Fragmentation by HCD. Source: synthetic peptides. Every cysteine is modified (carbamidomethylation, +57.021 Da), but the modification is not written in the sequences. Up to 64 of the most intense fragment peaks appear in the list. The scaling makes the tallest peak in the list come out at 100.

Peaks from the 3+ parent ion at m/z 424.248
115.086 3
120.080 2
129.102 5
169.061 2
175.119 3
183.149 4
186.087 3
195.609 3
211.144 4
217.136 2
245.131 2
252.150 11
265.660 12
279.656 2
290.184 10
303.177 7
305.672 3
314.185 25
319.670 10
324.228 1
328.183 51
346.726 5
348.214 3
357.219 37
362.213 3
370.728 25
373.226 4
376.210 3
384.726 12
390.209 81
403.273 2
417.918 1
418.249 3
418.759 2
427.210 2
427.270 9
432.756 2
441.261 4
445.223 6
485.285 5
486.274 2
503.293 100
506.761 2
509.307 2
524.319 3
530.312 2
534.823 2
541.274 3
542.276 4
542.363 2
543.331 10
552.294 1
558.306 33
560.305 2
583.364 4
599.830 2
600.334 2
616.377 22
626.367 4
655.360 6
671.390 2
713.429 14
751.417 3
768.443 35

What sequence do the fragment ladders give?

Taking the precursor at m/z 424.248 with its charge of 3+, we get a neutral mass of 1269.722 Da.

y ladder (C-terminus first), start = water + proton (19.018):
y1 175.119: +156.101 = R
y2 303.177: +128.058 = Q
y3 390.209: +87.032 = S
y4 503.293: +113.084 = L/I
y5 616.377: +113.084 = L/I
y6 713.429: +97.052 = P
MH+ exceeds the last y ion by 557.30, corresponding to an unread stretch

For the b series, read from the N-terminus and start from a proton (1.007):
b2 186.087: +185.080 = a gap that could be A + N, or G + Q
b3 314.185: +128.098 = K
b4 445.223: +131.038 = M
b5 558.306: +113.083 = L/I
b6 655.360: +97.054 = P
b7 768.443: +113.083 = L/I

That gives [gap 185.080]KMLPLLSQR; these steps do not settle the rest. L = Leu or Ile.

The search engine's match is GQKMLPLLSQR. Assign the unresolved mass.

185.080: GQ, 185.080 by calculation
Total: 1269.723 Da calculated, 1269.722 Da from the precursor.

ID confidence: 99%
Interpreted peaks: y_1 = 175.119; y_2 = 303.177; y_3 = 390.209; y_3²⁺ = 195.609; y_4 = 503.293; y_4²⁺ = 252.150; y_5 = 616.377; y_6 = 713.429; y_6²⁺ = 357.219; y_9²⁺ = 543.331; b_2 = 186.087; b_3 = 314.185; b_4 = 445.223; b_5 = 558.306; b_5²⁺ = 279.656; b_6 = 655.360; b_6²⁺ = 328.183; b_7 = 768.443; b_7²⁺ = 384.726; y_4-H2O = 485.285; y_6-H2O²⁺ = 348.214; b_2-NH3 = 169.061; b_4-H2O = 427.210; b_6-NH3²⁺ = 319.670; b_7-NH3 = 751.417; b_7-NH3²⁺ = 376.210; b_8-NH3²⁺ = 432.756; a_5 = 530.312; internal LP-CO = 183.149; internal LP = 211.144; internal ML-CO = 217.136; internal ML = 245.131; internal LPL = 324.228; internal KML = 373.226